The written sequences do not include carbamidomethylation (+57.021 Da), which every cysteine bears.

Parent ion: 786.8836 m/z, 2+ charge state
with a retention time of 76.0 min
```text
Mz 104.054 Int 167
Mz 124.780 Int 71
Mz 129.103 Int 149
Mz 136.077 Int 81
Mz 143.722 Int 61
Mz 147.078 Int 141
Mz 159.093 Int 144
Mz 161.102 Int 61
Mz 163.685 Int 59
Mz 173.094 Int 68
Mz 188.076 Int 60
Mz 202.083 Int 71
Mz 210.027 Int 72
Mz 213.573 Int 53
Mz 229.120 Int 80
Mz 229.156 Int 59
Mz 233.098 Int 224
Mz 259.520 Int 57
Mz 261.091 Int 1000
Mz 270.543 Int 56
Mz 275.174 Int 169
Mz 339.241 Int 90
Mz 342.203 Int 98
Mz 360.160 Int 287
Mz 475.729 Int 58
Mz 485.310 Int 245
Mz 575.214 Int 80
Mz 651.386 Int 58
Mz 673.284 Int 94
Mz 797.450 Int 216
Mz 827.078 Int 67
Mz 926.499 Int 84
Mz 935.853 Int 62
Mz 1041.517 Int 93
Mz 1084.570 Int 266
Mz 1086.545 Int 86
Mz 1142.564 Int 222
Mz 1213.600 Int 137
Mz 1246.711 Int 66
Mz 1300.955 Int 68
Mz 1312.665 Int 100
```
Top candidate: MEVATDEPNTPIKQ (almost certain, 99%)
PTMs: none; Calculated monoisotopic mass: 1571.7501 Da; Mass error: +1.6 ppm; Intensity explained: 63%; Backbone bonds with an ion: 9 of 13; Neutral mass: 1571.753 Da; Residues the ladder does not order: M1-E2, P8-T10, P11-I12
Fragment ions:
```text
Mz 104.054 Int 167 "M immonium"
Mz 124.780 Int 71 "?"
Mz 129.103 Int 149 "?"
Mz 136.077 Int 81 "?"
Mz 143.722 Int 61 "?"
Mz 147.078 Int 141 "y1+"
Mz 159.093 Int 144 "?"
Mz 161.102 Int 61 "?"
Mz 163.685 Int 59 "?"
Mz 173.094 Int 68 "int(AT)"
Mz 188.076 Int 60 "?"
Mz 202.083 Int 71 "?"
Mz 210.027 Int 72 "?"
Mz 213.573 Int 53 "?"
Mz 229.120 Int 80 "int(EV)"
Mz 229.156 Int 59 "?"
Mz 233.098 Int 224 "a2+"
Mz 259.520 Int 57 "?"
Mz 261.091 Int 1000 "b2+"
Mz 270.543 Int 56 "?"
Mz 275.174 Int 169 "y2+"
Mz 339.241 Int 90 "int(PIK)"
Mz 342.203 Int 98 "?"
Mz 360.160 Int 287 "b3+"
Mz 475.729 Int 58 "?"
Mz 485.310 Int 245 "y4+"
Mz 575.214 Int 80 "?"
Mz 651.386 Int 58 "int(PNTPIK)"
Mz 673.284 Int 94 "?"
Mz 797.450 Int 216 "y7+"
Mz 827.078 Int 67 "?"
Mz 926.499 Int 84 "y8+"
Mz 935.853 Int 62 "?"
Mz 1041.517 Int 93 "y9+"
Mz 1084.570 Int 266 "?"
Mz 1086.545 Int 86 "?"
Mz 1142.564 Int 222 "y10+"
Mz 1213.600 Int 137 "y11+"
Mz 1246.711 Int 66 "?"
Mz 1300.955 Int 68 "?"
Mz 1312.665 Int 100 "y12+"
```

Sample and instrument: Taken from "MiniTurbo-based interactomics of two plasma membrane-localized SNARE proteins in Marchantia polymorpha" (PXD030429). Organism(s): Marchantia polymorpha. Peptides were generated by digestion with trypsin. Fragmentation was carried out by HCD, with Q Exactive as the instrument.